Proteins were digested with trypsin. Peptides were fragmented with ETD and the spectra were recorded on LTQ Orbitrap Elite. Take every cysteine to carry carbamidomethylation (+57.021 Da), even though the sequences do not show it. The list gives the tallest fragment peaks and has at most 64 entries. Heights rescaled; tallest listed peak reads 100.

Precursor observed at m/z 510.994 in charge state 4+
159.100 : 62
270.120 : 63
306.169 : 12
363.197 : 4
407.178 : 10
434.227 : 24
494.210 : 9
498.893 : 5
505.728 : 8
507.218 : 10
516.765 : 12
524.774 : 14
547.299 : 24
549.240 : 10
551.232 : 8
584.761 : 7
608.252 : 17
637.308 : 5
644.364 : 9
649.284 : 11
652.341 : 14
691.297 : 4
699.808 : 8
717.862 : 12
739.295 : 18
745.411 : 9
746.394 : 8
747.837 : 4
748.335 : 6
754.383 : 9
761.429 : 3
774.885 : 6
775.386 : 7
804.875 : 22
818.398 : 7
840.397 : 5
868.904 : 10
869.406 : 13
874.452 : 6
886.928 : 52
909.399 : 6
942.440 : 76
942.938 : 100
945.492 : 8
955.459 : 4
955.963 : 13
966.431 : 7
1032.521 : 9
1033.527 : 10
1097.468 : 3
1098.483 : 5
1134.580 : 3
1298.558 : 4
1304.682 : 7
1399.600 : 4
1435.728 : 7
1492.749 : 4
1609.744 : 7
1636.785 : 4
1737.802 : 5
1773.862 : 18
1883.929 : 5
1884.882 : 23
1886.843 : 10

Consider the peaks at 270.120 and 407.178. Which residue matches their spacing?
Measured gap 137.058 versus residue mass 137.059: a match to histidine (H).

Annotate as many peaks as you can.
- y5, 547.299
- y7 +TL, 761.429
- z1 +R, 159.100
- z2 +F, 306.169
- z4 +AG, 434.227
- z6 +LP, 644.364
- z7 +T, 745.411
- z8 +E, 874.452
- z9 +A, 945.492
- z10 +S, 1032.521
- z10++, 516.765
- z13++ +LGT, 652.341
- z14++ +M, 717.862
- z16++ +GG, 774.885
- z17++ +S, 818.398
- z18++ +H, 886.928
- z19++ +H, 955.459
- z19+++, 637.308
- c2 +DH, 270.120
- c3 +H, 407.178
- c4 +S, 494.210
- c5 +G, 551.232
- c6 +G, 608.252
- c7 +M, 739.295
- c9 +LG, 909.399
- c10++ +T, 505.728
- c11++ +S, 549.240
- c12++ +A, 584.761
- c13++ +E, 649.284
- c14++ +T, 699.808
- c16++ +LP, 804.875
- c17++ +A, 840.397
- c18++ +G, 868.904
- c19++ +F, 942.440
- z10+H, 1033.527
- z11+H, 1134.580
- z13+H, 1304.682
- z14+H, 1435.728
- z15+H, 1492.749
- z18+H, 1773.862
- z16++ 13C, 775.386
- c18++ 13C, 869.406
- c19++ 13C, 942.938

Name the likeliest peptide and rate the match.
DHHSGGMLGTSAETLPAGFR, probability 99%

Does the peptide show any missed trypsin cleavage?
No.